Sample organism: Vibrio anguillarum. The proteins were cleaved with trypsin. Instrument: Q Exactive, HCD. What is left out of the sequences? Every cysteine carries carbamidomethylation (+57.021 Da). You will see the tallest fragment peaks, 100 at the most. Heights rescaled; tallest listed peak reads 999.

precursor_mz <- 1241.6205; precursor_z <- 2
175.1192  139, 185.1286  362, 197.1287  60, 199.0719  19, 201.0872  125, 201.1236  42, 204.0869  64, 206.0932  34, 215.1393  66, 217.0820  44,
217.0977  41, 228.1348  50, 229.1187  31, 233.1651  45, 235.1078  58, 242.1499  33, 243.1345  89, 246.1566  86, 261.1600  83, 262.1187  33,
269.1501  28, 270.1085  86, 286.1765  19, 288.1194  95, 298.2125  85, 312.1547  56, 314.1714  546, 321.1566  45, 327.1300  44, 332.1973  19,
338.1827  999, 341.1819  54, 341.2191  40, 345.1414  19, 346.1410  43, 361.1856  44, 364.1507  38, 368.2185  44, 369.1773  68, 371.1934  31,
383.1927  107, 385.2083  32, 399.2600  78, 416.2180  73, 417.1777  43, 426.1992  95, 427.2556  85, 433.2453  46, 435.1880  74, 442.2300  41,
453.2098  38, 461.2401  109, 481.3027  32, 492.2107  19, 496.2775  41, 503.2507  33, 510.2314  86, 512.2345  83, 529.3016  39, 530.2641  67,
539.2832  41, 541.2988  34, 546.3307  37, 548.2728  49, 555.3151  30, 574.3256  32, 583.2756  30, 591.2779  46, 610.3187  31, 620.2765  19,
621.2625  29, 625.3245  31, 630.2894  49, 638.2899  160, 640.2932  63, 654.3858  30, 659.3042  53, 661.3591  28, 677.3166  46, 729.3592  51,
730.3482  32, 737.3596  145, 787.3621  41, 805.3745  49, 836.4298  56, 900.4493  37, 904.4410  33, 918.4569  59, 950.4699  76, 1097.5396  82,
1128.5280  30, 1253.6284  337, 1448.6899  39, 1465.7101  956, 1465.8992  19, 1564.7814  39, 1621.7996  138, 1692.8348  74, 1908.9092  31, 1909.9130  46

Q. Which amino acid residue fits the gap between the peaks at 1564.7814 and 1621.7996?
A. The spacing of 57.0182 matches glycine (G), whose residue mass is 57.0215.

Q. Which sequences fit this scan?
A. LAEIFSEAGVPDGVFNVVQGDYR, 99%

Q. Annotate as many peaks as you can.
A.
| m/z | ion |
|---|---|
| 175.1192 | y1 |
| 185.1286 | b2 |
| 197.1287 | int. VP |
| 199.0719 | int. SE-H2O |
| 201.0872 | int. AE |
| 215.1393 | int. EI-CO |
| 217.0820 | int. SE |
| 217.0977 | int. FS-H2O |
| 228.1348 | int. VQ |
| 233.1651 | int. IF-CO |
| 235.1078 | int. FS |
| 243.1345 | int. EI |
| 261.1600 | int. IF |
| 262.1187 | int. FN |
| 270.1085 | int. PDG |
| 286.1765 | a3 |
| 288.1194 | int. SEA |
| 312.1547 | int. VPD |
| 314.1714 | b3 |
| 321.1566 | y2-NH3 |
| 338.1827 | y2 |
| 345.1414 | int. SEAG |
| 346.1410 | int. FSE-H2O |
| 361.1856 | int. VFN |
| 364.1507 | int. FSE |
| 369.1773 | int. GVPD |
| 399.2600 | a4 |
| 427.2556 | b4 |
| 435.1880 | int. FSEA |
| 453.2098 | y3 |
| 461.2401 | int. AEIF |
| 510.2314 | y4 |
| 546.3307 | a5 |
| 574.3256 | b5 |
| 620.2765 | y5-H2O |
| 621.2625 | y5-NH3 |
| 630.2894 | int. PDGVFN |
| 638.2899 | y5 |
| 661.3591 | b6 |
| 737.3596 | y6 |
| 836.4298 | y7 |
| 900.4493 | b9-H2O |
| 918.4569 | b9 |
| 950.4699 | y8 |
| 1097.5396 | y9 |
| 1253.6284 | y11 |
| 1448.6899 | y13-NH3 |
| 1465.7101 | y13 |
| 1564.7814 | y14 |
| 1621.7996 | y15 |
| 1692.8348 | y16 |
| 1908.9092 | y18 |
| 1909.9130 | y18 iso1 |

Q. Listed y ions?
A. y1, y2, y3, y4, y5, y6, y7, y8, y9, y11, y13, y14, y15, y16 and y18.